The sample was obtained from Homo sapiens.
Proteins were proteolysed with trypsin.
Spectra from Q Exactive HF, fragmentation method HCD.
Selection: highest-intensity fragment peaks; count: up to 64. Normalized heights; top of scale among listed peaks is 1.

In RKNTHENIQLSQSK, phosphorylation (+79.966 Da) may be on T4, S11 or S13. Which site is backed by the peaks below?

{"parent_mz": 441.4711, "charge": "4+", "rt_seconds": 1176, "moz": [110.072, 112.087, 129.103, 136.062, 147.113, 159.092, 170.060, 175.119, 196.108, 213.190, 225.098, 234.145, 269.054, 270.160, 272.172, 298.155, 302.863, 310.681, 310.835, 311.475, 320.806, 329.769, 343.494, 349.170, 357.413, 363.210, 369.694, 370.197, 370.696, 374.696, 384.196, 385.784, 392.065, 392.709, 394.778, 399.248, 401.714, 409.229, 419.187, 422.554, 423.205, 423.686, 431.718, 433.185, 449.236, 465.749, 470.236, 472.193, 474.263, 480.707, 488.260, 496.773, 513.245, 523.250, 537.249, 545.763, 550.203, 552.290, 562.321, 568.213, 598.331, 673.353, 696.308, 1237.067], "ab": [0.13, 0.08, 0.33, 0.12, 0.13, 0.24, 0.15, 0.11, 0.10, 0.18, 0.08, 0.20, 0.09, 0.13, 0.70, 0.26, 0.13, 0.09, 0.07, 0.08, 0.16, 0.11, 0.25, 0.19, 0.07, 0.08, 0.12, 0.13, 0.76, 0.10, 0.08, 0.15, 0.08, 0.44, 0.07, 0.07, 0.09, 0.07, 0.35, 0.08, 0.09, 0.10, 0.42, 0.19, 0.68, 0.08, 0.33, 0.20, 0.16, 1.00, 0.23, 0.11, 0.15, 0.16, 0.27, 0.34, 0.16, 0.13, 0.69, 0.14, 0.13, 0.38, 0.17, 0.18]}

A fit to y4 at 449.236, b7++ at 480.707 and y5 at 562.321 is obtained with T4 and not with S11. For y4 at 449.236, b7++ at 480.707 and y5 at 562.321, T4 gives a match and placement on S13 gives none. So it is T4: RKNT[Phospho]HENIQLSQSK.

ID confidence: 99%
What each peak is: 110.07 (immonium H) | 112.09 (immonium R-NH3) | 129.10 (y1-H2O) | 147.11 (y1) | 234.15 (y2) | 320.81 (b7+++) | 374.70 (b6-H3PO4++) | 399.25 (b3) | 423.69 (b6++) | 431.72 (b7-H3PO4++) | 449.24 (y4) | 472.19 (b7-NH3++) | 480.71 (b7++) | 488.26 (b8-H3PO4++) | 537.25 (b8++) | 552.29 (b9-H3PO4++) | 562.32 (y5) | 673.35 (y6-NH3)